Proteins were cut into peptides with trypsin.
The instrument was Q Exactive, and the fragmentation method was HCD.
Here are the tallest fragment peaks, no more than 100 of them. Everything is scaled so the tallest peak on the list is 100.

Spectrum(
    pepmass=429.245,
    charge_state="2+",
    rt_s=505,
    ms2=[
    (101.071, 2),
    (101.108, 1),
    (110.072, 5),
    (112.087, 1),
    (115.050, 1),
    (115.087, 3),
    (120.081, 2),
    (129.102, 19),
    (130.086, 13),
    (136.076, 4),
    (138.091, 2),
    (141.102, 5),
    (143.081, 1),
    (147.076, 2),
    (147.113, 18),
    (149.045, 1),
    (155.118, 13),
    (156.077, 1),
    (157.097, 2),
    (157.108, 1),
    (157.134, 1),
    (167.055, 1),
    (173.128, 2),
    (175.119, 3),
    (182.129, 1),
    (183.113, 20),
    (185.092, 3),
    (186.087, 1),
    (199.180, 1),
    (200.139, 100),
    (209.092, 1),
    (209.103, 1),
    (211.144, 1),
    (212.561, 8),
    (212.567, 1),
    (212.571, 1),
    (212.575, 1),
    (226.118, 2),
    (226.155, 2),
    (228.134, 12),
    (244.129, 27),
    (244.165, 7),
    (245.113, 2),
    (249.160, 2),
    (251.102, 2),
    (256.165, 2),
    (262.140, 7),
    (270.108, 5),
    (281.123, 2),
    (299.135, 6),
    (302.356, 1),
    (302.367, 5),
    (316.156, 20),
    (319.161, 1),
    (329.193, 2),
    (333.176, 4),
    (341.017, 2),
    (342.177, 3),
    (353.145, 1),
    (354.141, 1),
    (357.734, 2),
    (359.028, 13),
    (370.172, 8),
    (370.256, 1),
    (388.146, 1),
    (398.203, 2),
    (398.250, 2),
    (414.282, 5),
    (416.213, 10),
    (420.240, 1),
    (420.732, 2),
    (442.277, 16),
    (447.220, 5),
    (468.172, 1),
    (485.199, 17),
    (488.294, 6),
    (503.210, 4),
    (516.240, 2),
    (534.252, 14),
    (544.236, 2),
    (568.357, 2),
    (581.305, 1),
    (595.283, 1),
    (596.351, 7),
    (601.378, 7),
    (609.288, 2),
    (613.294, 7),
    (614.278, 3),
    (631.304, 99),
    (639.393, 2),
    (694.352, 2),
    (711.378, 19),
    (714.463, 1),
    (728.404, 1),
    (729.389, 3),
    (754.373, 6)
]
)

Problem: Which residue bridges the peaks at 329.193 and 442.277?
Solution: A residue mass of 113.084, that of leucine or isoleucine (L/I), matches the observed gap of 113.084.

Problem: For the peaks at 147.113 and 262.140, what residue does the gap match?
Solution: Between the peaks lies a gap of 115.027, matching aspartate (D), for which the residue mass is 115.027.

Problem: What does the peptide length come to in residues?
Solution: Length: 8 residues.

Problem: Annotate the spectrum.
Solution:
147.11,y1
262.14,y2
319.16,y3
416.21,y4
329.19,b3
442.28,b4
596.35,b6
711.38,b7
129.10,y1-H2O
130.09,y1-NH3
244.13,y2-H2O
245.11,y2-NH3
398.20,y4-H2O
694.35,b7-NH3
414.28,a4
568.36,a6
420.24,prec-H2O²⁺
420.73,prec-NH3²⁺
101.11,K immonium
112.09,R-NH3 immonium

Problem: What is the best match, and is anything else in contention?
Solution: RATLPGDK
Confidence in the match: 99%